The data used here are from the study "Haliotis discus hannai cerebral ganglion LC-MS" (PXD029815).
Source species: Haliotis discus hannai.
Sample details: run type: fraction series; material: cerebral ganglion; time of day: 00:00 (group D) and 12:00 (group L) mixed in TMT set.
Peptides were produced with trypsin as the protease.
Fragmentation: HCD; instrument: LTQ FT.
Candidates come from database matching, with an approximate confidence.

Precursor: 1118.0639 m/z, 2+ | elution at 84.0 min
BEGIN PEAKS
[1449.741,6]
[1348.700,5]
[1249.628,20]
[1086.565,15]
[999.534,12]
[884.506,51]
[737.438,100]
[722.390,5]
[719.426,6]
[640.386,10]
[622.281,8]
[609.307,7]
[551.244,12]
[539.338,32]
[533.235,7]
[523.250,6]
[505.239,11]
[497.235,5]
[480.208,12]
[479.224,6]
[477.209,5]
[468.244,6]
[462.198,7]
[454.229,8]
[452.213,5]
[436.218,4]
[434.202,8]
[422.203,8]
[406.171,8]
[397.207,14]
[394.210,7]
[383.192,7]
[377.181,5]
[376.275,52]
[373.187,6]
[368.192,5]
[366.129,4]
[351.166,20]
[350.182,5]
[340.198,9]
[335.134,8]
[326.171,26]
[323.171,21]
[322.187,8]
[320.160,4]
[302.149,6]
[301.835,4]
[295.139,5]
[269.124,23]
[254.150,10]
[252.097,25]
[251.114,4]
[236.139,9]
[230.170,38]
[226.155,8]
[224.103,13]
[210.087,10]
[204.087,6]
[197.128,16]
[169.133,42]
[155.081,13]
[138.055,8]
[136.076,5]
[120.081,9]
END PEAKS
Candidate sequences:
- NGPVEAAFTVYSDFPTYK[TMT6plex] [secure]
PTMs: a TMT 6/10/11-plex tag on K18; Mass error: +1.5 ppm; Share of listed intensity explained: 75%; Backbone bonds with an ion: 13 of 17; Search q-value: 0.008; From protein: Cathepsin B-like cysteine proteinase (R4JJT1); Precursor neutral mass: 2234.113 Da
Annotation: 737.438 y4; 376.275 y1; 884.506 y5; 169.133 PV-CO internal; 230.170 intact tag; 539.338 y2; 326.171 PVE internal; 252.097 b3-NH3; 269.124 b3; 351.166 b4-NH3; 1249.628 y8; 197.128 PV internal; 1086.565 y7; 397.207 PVEA internal; 155.081 GP internal; 999.534 y6; 551.244 b6-NH3; 480.208 b5-NH3; 640.386 y3; 254.150 GPV internal; 120.081 imm F; 340.198 a4; 622.281 b7-NH3; 383.192 GPVE internal; 479.224 b5-H2O; 302.149 AFT-H2O internal; 1449.741 y10; 468.244 PVEAA internal; 719.426 y4-H2O; 1348.700 y9; 368.192 b4; 136.076 imm Y; 350.182 b4-H2O; 497.235 b5; 366.129 YSD internal; 251.114 b3-H2O; 320.160 AFT internal